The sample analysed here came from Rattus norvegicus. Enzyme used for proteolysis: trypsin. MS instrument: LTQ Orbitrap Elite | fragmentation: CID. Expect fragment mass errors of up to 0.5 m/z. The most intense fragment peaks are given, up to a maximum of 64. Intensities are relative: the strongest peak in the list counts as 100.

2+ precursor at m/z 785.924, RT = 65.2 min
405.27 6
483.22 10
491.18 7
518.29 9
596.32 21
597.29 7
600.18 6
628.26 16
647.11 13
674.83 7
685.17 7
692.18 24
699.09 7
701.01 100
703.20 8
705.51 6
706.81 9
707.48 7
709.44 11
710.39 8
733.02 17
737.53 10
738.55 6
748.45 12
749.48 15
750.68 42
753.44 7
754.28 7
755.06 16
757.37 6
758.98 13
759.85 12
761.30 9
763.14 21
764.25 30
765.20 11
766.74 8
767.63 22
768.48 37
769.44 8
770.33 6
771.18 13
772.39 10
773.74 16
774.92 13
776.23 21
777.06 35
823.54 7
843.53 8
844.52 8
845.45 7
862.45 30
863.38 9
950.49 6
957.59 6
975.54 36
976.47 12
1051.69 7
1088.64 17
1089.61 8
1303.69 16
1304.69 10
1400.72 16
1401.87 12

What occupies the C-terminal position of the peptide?
Arginine, R.

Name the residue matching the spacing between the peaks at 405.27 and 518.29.
The spacing of 113.02 matches leucine or isoleucine (L/I), whose residue mass is 113.08.

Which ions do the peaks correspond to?
405.27	y3 +TER
518.29	y4 +L
748.45	y6 +TE
862.45	y7 +N
975.54	y8 +L
1088.64	y9 +L
1303.69	y11 +SQ
1400.72	y12 +P
701.01	y12(2+)
483.22	b4
596.32	b5 +L
709.44	b6 +L
823.54	b7 +N
957.59	y8-H2O
777.06	parent-H2O(2+)
597.29	b5+i
863.38	y7+i
976.47	y8+i
1089.61	y9+i
1304.69	y11+i
1401.87	y12+i

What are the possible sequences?
(cam)-IPSQLLNTELTER
Estimated probability: 0.85

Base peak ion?
Peak m/z 701.01 -> y12(2+): the last 12 residues (PSQLLNTELTER), charge 2+.